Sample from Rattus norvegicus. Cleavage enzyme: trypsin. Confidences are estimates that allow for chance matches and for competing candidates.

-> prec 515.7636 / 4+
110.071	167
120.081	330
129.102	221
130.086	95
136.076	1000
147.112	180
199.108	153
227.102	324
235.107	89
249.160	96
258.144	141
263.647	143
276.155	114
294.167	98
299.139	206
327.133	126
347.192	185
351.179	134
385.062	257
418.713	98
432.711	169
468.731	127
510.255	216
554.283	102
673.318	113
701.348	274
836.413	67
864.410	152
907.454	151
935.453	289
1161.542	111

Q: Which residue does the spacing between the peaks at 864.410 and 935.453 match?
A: Between the peaks lies a gap of 71.043, matching alanine (A), for which the residue mass is 71.037.

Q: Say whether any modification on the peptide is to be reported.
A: No.

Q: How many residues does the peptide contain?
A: Number of residues: 16.

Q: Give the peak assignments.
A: y1+ +K (147.11); y2+ +E (276.16); y3+ +A (347.19); y4+ +Y (510.26); y5+ +Y (673.32); b2+ +RH (294.17); b4+ +PY (554.28); b5+ +F (701.35); b5++ (351.18); b6+ +Y (864.41); b6++ (432.71); b7+ +A (935.45); b9+ +PE (1161.54); y1-H2O+ (129.10); y1-NH3+ (130.09); y2-H2O+ (258.14); a6+ (836.41); a7+ (907.45); PE-CO internal (199.11); PE internal (227.10); YA internal (235.11); YY-CO internal (299.14); YY internal (327.13); immonium H (110.07); immonium F (120.08); immonium Y (136.08)

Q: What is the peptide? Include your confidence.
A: RHPYFYAPELLYYAEK
Probability: 0.99

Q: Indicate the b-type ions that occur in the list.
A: b2, b4, b5, b6, b7 and b9.

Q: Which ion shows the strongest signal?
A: The peak at m/z 136.076 is the ion immonium Y, which here means the immonium ion of tyrosine.

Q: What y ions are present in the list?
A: y1, y2, y3, y4 and y5.